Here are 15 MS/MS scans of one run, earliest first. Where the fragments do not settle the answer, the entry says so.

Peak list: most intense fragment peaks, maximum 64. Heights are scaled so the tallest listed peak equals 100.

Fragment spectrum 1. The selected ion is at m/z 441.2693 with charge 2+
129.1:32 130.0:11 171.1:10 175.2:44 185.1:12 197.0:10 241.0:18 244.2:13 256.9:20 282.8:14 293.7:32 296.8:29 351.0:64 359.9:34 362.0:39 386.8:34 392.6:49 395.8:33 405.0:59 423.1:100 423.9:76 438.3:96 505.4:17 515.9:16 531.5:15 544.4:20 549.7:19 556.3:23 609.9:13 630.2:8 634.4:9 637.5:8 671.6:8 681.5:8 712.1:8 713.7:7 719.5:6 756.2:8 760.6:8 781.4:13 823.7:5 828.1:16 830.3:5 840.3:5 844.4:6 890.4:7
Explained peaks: nothing assigned
Proposed peptide: no peptide assigned

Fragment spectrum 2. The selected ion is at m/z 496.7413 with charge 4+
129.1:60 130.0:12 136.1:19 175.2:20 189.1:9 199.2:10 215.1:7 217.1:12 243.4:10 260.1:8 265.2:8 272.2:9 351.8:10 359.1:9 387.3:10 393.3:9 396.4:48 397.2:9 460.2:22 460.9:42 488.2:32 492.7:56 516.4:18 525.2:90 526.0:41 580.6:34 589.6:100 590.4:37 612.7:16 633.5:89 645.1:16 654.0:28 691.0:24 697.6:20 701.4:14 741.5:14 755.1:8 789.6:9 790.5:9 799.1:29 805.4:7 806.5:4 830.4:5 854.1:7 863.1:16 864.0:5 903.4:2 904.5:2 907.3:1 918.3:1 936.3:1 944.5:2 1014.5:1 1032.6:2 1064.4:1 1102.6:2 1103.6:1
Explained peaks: nothing assigned
Proposed peptide: no peptide assigned

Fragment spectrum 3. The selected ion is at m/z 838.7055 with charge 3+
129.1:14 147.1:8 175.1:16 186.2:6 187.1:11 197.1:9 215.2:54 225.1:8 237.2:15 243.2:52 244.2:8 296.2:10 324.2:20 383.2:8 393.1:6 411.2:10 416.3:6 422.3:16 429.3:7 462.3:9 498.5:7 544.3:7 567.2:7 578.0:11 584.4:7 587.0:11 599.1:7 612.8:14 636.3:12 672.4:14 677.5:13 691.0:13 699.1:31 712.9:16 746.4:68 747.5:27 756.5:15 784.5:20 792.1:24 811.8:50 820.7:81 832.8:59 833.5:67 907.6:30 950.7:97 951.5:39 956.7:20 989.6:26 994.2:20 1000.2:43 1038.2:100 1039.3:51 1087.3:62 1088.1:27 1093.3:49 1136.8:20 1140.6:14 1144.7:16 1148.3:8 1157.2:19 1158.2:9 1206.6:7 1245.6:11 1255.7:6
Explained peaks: nothing assigned
Proposed peptide: none found

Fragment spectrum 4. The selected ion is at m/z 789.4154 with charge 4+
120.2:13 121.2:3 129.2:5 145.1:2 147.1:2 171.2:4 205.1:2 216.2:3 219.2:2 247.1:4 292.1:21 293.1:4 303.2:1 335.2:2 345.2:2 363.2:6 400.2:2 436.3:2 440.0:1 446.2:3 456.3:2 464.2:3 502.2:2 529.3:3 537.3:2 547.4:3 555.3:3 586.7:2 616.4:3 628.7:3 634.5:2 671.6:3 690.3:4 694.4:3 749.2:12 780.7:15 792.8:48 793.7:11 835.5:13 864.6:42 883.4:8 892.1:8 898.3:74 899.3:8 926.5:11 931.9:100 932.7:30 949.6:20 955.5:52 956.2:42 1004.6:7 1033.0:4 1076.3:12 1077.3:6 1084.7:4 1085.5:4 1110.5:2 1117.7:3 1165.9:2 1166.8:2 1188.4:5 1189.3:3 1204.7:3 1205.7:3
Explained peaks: nothing assigned
Proposed peptide: no reliable match

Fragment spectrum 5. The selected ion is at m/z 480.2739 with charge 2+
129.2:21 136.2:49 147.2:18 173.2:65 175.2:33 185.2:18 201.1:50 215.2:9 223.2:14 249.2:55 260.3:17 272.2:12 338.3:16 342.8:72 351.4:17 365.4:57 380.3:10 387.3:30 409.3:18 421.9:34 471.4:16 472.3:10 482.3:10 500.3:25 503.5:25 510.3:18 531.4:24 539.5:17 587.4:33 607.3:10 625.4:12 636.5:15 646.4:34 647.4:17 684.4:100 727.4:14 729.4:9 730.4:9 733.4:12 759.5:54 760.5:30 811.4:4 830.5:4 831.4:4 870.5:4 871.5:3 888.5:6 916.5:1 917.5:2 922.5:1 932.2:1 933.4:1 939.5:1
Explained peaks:
m/z 173.2: a2
m/z 759.5: y7
m/z 201.1: b2
m/z 646.4: y6
m/z 587.4: b6
m/z 760.5: y7 isotope
m/z 531.4: y5
m/z 129.2: y1-H2O
m/z 147.2: y1
m/z 647.4: y6 isotope
m/z 260.3: y2
m/z 471.4: precursor-H2O^2+
m/z 380.3: y7^2+
m/z 888.5: y8
m/z 870.5: y8-H2O
Proposed peptide: AELDGTILK
Confidence in the match: 98%
Also possible: none in contention
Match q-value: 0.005; Taxon: Mus musculus

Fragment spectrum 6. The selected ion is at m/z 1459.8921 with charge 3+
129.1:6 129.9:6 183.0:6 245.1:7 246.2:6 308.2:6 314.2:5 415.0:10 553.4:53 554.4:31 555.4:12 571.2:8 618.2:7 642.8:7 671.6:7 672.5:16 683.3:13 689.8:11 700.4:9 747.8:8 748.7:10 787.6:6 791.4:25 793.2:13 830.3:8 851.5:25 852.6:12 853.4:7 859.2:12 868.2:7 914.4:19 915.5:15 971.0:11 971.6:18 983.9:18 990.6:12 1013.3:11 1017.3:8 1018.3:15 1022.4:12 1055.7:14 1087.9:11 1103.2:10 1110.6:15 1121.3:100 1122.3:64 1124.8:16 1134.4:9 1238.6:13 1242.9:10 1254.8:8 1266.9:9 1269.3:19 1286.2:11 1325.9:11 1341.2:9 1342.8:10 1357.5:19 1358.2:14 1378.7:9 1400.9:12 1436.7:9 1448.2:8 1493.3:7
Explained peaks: nothing assigned
Proposed peptide: none found

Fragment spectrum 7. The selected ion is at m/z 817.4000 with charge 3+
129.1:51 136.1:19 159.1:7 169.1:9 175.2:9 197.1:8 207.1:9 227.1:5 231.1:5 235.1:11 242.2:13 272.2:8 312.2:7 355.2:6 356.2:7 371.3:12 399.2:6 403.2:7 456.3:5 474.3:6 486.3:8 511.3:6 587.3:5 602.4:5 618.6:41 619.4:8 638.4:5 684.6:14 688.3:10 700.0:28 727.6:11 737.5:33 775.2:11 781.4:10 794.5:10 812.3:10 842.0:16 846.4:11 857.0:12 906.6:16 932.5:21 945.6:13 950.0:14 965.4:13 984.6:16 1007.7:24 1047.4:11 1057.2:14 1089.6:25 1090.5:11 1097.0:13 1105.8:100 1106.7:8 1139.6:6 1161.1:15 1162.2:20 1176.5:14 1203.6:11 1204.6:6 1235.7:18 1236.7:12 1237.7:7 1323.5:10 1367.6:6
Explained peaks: nothing assigned
Proposed peptide: none found

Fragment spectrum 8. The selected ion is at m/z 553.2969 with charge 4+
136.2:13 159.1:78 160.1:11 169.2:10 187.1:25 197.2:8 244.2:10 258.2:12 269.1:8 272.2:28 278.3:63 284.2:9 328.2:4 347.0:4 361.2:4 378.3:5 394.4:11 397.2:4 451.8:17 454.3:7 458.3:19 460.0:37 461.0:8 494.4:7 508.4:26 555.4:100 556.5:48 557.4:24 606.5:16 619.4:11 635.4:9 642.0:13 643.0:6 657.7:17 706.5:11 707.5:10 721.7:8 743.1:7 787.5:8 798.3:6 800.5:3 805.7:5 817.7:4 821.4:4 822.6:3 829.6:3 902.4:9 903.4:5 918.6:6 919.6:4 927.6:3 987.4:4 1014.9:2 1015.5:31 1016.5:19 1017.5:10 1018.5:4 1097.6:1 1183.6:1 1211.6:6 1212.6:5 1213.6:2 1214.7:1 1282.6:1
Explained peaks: nothing assigned
Proposed peptide: not identified

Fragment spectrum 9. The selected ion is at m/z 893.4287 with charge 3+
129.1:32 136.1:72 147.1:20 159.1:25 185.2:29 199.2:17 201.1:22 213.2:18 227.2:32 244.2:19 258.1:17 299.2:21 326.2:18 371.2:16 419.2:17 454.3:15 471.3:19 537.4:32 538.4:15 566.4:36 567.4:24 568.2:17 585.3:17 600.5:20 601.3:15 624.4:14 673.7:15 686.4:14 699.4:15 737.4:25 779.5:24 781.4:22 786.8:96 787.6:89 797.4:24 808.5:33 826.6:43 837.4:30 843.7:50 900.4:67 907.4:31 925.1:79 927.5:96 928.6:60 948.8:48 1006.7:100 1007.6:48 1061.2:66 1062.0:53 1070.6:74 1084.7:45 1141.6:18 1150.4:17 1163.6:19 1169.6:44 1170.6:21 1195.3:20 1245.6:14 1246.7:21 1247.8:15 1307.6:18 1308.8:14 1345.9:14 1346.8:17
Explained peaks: nothing assigned
Proposed peptide: no peptide assigned

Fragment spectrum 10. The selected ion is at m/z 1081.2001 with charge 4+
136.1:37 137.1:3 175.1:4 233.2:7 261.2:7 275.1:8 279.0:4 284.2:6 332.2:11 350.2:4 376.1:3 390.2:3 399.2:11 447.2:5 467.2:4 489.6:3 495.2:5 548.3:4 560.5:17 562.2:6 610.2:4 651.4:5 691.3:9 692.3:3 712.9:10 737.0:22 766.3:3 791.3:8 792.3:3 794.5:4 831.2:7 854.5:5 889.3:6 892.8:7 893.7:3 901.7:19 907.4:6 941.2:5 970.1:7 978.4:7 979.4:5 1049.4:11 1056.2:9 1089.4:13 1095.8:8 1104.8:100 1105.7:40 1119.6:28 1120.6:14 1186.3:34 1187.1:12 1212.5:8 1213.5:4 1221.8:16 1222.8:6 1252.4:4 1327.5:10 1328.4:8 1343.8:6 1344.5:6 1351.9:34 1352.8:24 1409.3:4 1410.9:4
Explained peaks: nothing assigned
Proposed peptide: no peptide assigned

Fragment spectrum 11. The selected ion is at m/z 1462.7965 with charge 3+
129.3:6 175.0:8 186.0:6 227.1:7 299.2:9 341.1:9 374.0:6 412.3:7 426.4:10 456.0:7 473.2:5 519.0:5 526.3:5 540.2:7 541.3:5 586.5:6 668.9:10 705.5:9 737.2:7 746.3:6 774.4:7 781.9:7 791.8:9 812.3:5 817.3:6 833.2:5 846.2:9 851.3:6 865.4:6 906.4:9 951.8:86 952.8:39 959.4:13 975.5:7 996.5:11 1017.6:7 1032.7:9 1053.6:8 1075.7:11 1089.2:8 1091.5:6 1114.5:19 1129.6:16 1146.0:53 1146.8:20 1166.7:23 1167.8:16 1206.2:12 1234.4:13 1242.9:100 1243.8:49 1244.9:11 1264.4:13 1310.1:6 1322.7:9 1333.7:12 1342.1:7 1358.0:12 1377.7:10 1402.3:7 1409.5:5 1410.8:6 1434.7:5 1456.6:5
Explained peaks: nothing assigned
Proposed peptide: unassigned

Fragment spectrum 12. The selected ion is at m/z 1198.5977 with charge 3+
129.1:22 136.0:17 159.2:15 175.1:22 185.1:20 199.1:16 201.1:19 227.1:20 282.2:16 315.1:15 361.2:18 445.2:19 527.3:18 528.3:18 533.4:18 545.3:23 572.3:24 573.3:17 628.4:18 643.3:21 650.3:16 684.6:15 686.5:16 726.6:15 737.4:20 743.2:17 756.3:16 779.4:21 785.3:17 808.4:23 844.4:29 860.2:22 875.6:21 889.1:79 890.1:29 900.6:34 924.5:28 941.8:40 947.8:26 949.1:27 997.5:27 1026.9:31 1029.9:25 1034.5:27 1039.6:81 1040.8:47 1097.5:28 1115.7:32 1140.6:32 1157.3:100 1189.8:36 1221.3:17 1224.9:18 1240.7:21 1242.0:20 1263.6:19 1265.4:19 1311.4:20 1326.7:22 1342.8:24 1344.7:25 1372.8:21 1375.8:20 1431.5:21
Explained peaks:
m/z 889.1: y17^2+
m/z 941.8: b9
m/z 1115.7: b11
m/z 844.4: b8
m/z 924.5: b9-NH3
m/z 1097.5: y21^2+ or b11-H2O
m/z 1342.8: b27^2+
m/z 545.3: b5
m/z 175.1: y1
m/z 1375.8: y27^2+
m/z 527.3: b5-H2O
m/z 533.4: y5
m/z 361.2: y3
m/z 136.0: Imm-Y
m/z 199.1: b2-NH3
m/z 315.1: b3
Proposed peptide: SKVETPTTPSSPSTPTFAPAVCLLAPCYLTGDSVR
Confidence in the match: 85%
Also possible: none of these [15%]
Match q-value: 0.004; Taxon: Mus musculus

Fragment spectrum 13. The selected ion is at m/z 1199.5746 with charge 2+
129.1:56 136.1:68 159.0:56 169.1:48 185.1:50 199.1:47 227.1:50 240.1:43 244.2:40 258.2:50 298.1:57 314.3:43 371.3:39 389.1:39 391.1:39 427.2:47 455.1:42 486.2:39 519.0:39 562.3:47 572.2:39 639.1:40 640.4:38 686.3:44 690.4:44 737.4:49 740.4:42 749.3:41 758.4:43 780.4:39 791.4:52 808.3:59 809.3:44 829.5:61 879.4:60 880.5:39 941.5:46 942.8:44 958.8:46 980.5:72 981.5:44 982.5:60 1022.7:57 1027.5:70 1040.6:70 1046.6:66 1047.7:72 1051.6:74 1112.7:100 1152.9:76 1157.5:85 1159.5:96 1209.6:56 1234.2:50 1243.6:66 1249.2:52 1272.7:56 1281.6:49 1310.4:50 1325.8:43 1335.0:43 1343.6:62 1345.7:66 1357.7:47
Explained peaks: nothing assigned
Proposed peptide: unknown

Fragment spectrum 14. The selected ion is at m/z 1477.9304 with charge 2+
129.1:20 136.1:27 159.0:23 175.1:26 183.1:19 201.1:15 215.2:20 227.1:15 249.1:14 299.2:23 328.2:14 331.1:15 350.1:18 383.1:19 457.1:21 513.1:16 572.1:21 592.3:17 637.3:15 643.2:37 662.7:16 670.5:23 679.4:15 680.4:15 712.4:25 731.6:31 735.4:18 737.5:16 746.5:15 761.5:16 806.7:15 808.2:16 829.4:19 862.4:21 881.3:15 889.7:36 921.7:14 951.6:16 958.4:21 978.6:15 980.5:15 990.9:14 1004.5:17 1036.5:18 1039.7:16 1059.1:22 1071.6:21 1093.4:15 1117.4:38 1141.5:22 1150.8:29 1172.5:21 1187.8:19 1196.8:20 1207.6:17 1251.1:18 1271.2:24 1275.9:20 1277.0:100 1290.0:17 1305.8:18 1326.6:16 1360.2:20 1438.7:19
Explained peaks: nothing assigned
Proposed peptide: not identified

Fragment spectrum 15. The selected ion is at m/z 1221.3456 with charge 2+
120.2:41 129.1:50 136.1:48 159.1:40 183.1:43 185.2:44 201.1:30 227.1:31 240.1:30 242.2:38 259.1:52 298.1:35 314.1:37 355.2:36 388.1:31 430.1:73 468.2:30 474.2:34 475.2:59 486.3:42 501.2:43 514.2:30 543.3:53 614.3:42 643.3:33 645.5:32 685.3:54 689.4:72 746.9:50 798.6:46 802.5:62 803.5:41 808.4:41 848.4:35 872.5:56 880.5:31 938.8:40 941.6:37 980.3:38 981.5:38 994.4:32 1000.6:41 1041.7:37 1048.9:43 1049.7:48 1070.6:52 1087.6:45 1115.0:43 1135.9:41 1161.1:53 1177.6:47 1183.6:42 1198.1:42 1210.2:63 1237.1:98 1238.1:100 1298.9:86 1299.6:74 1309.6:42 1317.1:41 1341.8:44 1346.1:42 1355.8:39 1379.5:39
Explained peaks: nothing assigned
Proposed peptide: none found

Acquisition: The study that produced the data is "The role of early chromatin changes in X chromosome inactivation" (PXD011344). Material from Mus musculus was analysed. The study examines the order of chromatin and transcription changes during X chromosome loss of activity, induced by doxycycline-driven Xist expression in female mouse embryonic stem cells. To find HDAC3 interaction partners, anti-FLAG immunoprecipitations from endogenously 3xFLAG-tagged HDAC3 cells were compared with untagged parental cells by label-free mass spectrometry, in five replicates each. Nuclear extracts, anti-FLAG M2 magnetic bead IP, on-bead trypsin/LysC digestion, C18 StageTip desalting; nano-LC on 50 cm C18 column, 100 min gradient, Orbitrap Fusion with HCD fragmentation and ion trap MS2; label-free quantification. Conditions of this sample: strain: TX1072 female embryonic stem cell line or derived clone; material: embryonic stem cell nuclear extract; extract: anti-FLAG immunoprecipitation, on-bead digest. Protein digestion was performed with trypsin. Acquisition: HCD on Orbitrap Fusion. Expect fragment mass errors of up to 0.5 m/z.